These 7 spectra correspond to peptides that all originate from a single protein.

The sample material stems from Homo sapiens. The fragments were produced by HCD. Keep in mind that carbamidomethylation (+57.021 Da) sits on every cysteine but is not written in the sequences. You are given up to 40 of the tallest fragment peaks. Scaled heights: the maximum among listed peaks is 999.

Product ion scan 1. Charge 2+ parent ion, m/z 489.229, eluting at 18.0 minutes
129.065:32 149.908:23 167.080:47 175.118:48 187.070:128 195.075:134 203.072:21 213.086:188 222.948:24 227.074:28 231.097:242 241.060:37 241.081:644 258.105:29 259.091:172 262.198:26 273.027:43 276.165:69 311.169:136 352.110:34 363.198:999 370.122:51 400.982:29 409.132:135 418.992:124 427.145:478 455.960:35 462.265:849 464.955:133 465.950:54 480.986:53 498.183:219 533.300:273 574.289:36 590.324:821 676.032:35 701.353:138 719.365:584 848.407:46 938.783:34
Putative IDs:
1) EEEGAVSTR	99%
Peak annotations: 129.065 internal-GA, 175.118 y1, 187.070 internal-EG, 231.097 a2, 241.081 b2-H2O, 259.091 b2, 276.165 y2, 363.198 y3, 370.122 b3-H2O, 427.145 b4-H2O, 462.265 y4, 498.183 b5-H2O, 533.300 y5, 590.324 y6, 701.353 y7-H2O, 719.365 y7, 848.407 y8

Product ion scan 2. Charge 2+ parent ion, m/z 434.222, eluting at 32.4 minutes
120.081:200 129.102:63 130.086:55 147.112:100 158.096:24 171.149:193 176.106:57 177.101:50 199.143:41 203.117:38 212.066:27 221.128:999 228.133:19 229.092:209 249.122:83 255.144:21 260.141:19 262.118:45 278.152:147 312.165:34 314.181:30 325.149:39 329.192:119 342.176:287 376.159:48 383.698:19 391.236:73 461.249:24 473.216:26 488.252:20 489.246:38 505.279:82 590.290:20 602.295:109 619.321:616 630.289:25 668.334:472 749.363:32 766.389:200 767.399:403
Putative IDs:
1) TFNNLMK	99%
Peak annotations: 120.081 imm(F), 129.102 y1-H2O, 130.086 y1-NH3, 147.112 y1, 221.128 a2, 228.133 internal-NL, 229.092 internal-NN, 249.122 b2, 260.141 y2-H2O, 262.118 internal-FN, 278.152 y2, 342.176 internal-NNL, 376.159 internal-FNN, 383.698 y6++, 391.236 y3, 473.216 internal-NNLM, 488.252 y4-NH3, 489.246 internal-FNNL, 505.279 y4, 590.290 b5, 602.295 y5-NH3, 619.321 y5, 749.363 y6-NH3, 766.389 y6

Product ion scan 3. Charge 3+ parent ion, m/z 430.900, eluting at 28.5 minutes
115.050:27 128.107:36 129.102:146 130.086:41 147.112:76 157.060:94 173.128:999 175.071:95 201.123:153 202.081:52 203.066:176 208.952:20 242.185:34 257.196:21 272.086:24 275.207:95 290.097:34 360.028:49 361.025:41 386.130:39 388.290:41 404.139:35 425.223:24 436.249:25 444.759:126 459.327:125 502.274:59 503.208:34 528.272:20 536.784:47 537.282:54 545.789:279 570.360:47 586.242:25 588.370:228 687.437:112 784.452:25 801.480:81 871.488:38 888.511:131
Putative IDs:
1) SLSDSNVEALKK	99%
Peak annotations: 129.102 y1-H2O, 130.086 y1-NH3, 147.112 y1, 173.128 a2, 175.071 internal-SD-CO, 201.123 b2, 202.081 internal-SN, 203.066 internal-SD, 242.185 internal-LK, 257.196 y2-H2O, 272.086 internal-SDS-H2O, 275.207 y2, 290.097 internal-SDS, 388.290 y3, 404.139 internal-SDSN, 425.223 precursor-NH3+++, 436.249 y8-NH3++, 444.759 y8++, 459.327 y4, 502.274 y9++, 536.784 y10-H2O++, 537.282 y10-H2O++ 13C, 545.789 y10++, 570.360 y5-H2O, 586.242 b6-H2O, 588.370 y5, 687.437 y6, 784.452 y7-NH3, 801.480 y7, 871.488 y8-NH3, 888.511 y8

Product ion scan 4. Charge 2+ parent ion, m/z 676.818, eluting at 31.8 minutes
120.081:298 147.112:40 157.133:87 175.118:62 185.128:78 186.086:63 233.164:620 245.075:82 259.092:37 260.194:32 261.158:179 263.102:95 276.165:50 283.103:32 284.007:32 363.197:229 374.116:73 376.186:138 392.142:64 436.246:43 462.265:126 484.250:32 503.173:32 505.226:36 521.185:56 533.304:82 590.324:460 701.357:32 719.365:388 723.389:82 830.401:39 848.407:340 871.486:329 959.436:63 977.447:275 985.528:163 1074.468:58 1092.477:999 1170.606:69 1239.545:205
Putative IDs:
1) IFDEEEGAVSTR	99%
Peak annotations: 120.081 imm(F), 175.118 y1, 233.164 a2, 245.075 internal-DE, 259.092 internal-EE, 261.158 b2, 263.102 internal-FD, 276.165 y2, 363.197 y3, 374.116 internal-DEE, 376.186 b3, 392.142 internal-FDE, 462.265 y4, 505.226 b4, 521.185 internal-FDEE, 533.304 y5, 590.324 y6, 701.357 y7-H2O, 719.365 y7, 830.401 y8-H2O, 848.407 y8, 959.436 y9-H2O, 977.447 y9, 1074.468 y10-H2O, 1092.477 y10, 1239.545 y11

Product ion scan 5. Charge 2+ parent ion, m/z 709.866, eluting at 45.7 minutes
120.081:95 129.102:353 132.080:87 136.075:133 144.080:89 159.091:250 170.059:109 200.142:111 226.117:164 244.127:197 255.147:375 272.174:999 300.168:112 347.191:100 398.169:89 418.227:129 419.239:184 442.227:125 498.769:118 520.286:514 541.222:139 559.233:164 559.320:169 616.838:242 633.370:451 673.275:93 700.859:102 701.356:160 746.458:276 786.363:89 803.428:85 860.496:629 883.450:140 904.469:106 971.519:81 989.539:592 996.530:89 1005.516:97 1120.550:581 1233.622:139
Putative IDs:
1) ADDKENLITFPR	99%
Peak annotations: 120.081 imm(F), 244.127 internal-DK, 255.147 y2-NH3, 272.174 y2, 419.239 y3, 520.286 y4, 541.222 b5-H2O, 559.233 b5, 559.320 y9++, 616.838 y10++, 633.370 y5, 673.275 b6, 700.859 precursor-H2O++, 701.356 precursor-NH3++, 746.458 y6, 786.363 b7, 860.496 y7, 971.519 y8-H2O, 989.539 y8

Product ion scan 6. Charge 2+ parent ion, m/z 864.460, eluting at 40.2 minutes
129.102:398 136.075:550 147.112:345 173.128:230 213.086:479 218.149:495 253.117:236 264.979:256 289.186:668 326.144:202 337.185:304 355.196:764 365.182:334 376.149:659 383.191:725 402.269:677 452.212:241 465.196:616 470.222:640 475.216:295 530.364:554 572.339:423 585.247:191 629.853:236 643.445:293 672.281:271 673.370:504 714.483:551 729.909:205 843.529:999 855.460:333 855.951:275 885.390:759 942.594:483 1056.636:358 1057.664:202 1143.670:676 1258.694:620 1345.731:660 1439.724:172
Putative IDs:
1) (pyro)-QASLSDSNVEALKKLAA	95%
Peak annotations: 355.196 a4, 365.182 b4-H2O, 383.191 b4, 402.269 y4, 452.212 b5-H2O, 470.222 b5, 530.364 y5, 572.339 y11++, 585.247 b6, 629.853 y12++, 643.445 y6, 672.281 b7, 673.370 y13++, 714.483 y7, 729.909 y14++, 843.529 y8, 855.460 precursor-H2O++, 855.951 precursor-NH3++, 885.390 b9, 942.594 y9, 1056.636 y10, 1143.670 y11, 1258.694 y12, 1345.731 y13

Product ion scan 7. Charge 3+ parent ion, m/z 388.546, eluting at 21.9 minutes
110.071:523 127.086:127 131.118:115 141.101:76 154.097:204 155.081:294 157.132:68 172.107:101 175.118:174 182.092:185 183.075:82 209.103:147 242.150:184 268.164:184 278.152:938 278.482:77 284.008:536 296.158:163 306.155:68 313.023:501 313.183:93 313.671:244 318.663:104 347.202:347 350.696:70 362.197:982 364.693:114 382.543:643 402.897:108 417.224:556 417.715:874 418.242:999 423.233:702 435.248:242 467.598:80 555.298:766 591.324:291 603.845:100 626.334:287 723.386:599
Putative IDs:
1) QAIQPAHATAR	99%
Peak annotations: 110.071 imm(H), 172.107 a2, 175.118 y1, 182.092 b2-H2O, 183.075 b2-NH3, 209.103 internal-AH, 242.150 internal-IQ, 278.152 y5++, 296.158 b3-NH3, 306.155 internal-PAH, 313.183 b3, 313.671 y6++, 347.202 y3, 362.197 y7++, 364.693 b7-H2O++, 382.543 precursor-H2O+++, 417.224 y8-H2O++, 417.715 y8-NH3++, 418.242 y4, 423.233 b4-H2O, 555.298 y5, 591.324 b6-H2O, 626.334 y6, 723.386 y7

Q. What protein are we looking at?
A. Acetyl-coenzyme A thioesterase (ACOT12, Q8WYK0).

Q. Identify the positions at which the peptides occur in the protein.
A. QAIQPAHATAR (13-23), TFNNLMK (153-159), IFDEEEGAVSTR (168-179), EEEGAVSTR (171-179), ADDKENLITFPR (291-302), QASLSDSNVEALKKLAA (348-364), SLSDSNVEALKK (350-361).

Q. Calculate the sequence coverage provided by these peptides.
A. Of the 555 residues in the protein, the peptides cover 59, or 11%.